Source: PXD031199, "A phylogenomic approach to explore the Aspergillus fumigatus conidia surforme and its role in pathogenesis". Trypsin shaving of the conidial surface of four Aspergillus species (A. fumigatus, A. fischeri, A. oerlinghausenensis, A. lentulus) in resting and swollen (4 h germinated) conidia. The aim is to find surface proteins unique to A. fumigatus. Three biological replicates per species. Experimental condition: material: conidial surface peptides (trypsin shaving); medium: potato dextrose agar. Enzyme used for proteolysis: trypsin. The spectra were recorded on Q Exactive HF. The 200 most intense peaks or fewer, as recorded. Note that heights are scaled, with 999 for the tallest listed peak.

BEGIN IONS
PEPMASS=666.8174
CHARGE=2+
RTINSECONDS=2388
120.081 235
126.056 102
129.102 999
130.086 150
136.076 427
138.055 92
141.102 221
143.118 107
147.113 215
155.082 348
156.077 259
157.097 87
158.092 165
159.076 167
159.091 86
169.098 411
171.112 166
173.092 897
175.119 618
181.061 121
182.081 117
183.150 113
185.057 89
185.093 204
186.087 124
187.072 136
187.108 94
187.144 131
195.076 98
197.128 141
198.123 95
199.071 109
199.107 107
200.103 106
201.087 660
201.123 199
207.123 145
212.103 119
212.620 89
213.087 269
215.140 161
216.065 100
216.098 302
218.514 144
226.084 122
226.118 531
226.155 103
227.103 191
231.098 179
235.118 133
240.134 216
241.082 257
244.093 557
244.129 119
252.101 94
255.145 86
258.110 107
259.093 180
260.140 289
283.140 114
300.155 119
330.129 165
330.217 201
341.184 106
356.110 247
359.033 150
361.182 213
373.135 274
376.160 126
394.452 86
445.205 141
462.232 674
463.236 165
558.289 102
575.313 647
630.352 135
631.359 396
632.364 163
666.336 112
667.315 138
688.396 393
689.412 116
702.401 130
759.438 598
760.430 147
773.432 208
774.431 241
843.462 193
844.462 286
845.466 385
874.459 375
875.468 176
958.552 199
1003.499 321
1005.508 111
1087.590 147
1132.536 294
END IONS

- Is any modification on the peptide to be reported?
  No, nothing to report.

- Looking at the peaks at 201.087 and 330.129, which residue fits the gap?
  They sit 129.042 apart, and that matches glutamate (E) (residue mass 129.043).

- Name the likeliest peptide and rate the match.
  #1 AEEEDALLTGER, probability 0.99

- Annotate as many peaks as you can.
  [(175.12, "y1"), (361.18, "y3"), (462.23, "y4"), (575.31, "y5"), (688.40, "y6"), (759.44, "y7"), (874.46, "y8"), (1003.50, "y9"), (1132.54, "y10"), (201.09, "b2"), (330.13, "b3"), (158.09, "y1-NH3"), (445.21, "y4-NH3"), (558.29, "y5-NH3"), (173.09, "a2"), (300.16, "int DAL"), (463.24, "y4 iso1"), (875.47, "y8 iso1")]

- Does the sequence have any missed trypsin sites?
  None present.

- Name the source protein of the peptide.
  Alkaline phosphatase (Aud_000430, A0A8E0USV4, Aspergillus udagawae), residues 64 to 75 (shared; other genes: 5).

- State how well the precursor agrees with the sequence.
  theoretical_mz=666.8175; error=-0.2 ppm.